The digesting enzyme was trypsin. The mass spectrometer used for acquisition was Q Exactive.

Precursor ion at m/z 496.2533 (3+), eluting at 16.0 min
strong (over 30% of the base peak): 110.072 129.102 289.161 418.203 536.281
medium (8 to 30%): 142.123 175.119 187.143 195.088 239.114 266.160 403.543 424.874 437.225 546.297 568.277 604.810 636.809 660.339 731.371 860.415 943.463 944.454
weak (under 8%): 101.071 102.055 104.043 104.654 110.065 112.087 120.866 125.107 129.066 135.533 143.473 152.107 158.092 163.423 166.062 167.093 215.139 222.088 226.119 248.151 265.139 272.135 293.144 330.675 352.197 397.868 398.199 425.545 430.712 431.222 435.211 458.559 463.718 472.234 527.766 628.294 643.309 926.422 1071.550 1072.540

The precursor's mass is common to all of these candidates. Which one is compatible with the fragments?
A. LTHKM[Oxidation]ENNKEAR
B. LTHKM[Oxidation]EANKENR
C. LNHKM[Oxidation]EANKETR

B = LTHKM[Oxidation]EANKENR.

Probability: 99%
Assigned peaks:
| m/z | ion |
|---|---|
| 102.06 | imm(E) |
| 110.07 | imm(H) |
| 112.09 | imm(R-NH3) |
| 158.09 | y1-NH3 |
| 175.12 | y1 |
| 187.14 | a2 |
| 215.14 | b2 |
| 239.11 | int. TH |
| 265.14 | y4-NH3^2+ |
| 266.16 | int. HK |
| 272.14 | y2-NH3 |
| 289.16 | y2 |
| 330.68 | y5^2+ |
| 352.20 | b3 |
| 418.20 | y3 |
| 424.87 | y10^3+ |
| 430.71 | y7^2+ |
| 458.56 | y11^3+ |
| 536.28 | y9-CH4SO^2+ |
| 546.30 | y4 |
| 568.28 | y9^2+ |
| 604.81 | y10-CH4SO^2+ |
| 628.29 | y10-NH3^2+ |
| 636.81 | y10^2+ |
| 643.31 | y5-NH3 |
| 660.34 | y5 |
| 731.37 | y6 |
| 860.42 | y7 |
| 943.46 | y8-CH4SO |
| 1071.55 | y9-CH4SO |